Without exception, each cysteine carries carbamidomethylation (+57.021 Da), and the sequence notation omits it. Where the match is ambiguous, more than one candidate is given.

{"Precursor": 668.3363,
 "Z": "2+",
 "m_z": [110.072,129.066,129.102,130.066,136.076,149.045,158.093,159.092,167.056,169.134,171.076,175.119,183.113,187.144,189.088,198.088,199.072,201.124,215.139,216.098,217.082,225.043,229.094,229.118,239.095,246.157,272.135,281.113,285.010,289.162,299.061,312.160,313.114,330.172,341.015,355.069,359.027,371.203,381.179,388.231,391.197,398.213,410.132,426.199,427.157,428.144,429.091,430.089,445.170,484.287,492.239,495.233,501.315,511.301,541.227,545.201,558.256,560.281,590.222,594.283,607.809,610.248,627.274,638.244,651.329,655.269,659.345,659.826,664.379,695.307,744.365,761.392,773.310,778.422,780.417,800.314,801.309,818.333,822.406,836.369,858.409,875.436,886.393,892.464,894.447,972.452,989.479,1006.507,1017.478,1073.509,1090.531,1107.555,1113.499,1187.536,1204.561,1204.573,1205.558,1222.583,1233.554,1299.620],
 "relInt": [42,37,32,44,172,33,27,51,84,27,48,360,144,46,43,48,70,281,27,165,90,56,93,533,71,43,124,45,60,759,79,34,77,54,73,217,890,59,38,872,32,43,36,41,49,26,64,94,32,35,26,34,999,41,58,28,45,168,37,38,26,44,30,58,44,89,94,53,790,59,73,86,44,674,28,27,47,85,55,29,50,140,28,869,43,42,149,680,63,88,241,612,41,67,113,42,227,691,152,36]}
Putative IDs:
1. IDTNNNYLVNR [99%]
Chemical formula: C56H90N18O20; Precursor mass error: +0.1 ppm; Matched intensity: 70%; From protein: mannose-1-phosphate guanylyltransferase (HWQ14_12995, A0A7H8UFG3); Protein positions: 369-379; Species: Enterobacter cloacae; Measured neutral mass: 1334.658 Da
Ions assigned:
ion	m/z
y4	501.315
y3	388.231
y7	892.464
y5	664.379
y2	289.162
y10	1222.583
y8	1006.507
y6	778.422
y9	1107.555
b2	229.118
y1	175.119
a2	201.124
y9-NH3	1090.531
y10-NH3	1205.558
Y immonium	136.076
internal TN	216.098
y8-NH3	989.479
y7-NH3	875.436
y2-NH3	272.135
internal NN	229.094
internal DT	217.082
b6-NH3	655.269
y6-NH3	761.392
b7-NH3	818.333
internal DT-H2O	199.072
y3-NH3	371.203
b5-NH3	541.227
prec-NH3++	659.826
internal TN-H2O	198.088
b5	558.256
internal DT-CO	189.088
y10-H2O	1204.573
b4-H2O	426.199
y4-NH3	484.287
internal NYL	391.197
internal DTNN	445.170
y1-NH3	158.093

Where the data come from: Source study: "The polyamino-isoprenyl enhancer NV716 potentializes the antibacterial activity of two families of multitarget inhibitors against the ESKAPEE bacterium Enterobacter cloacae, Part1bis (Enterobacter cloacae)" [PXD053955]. Material from Enterobacter cloacae was analysed. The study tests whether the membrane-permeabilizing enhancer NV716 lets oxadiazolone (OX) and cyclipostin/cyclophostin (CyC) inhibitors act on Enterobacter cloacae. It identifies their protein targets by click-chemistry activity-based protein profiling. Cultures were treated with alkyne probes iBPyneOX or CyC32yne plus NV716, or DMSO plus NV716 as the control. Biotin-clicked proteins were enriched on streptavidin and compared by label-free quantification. Recorded for this sample: strain: ATCC 23355; material: cell lysate; extract: streptavidin enrichment of click-labelled proteins. The proteins underwent trypsin digestion. Data were collected on Q Exactive Plus. These are deconvoluted peaks, so an ion of higher charge, the precursor included, can appear at its 1+ m/z.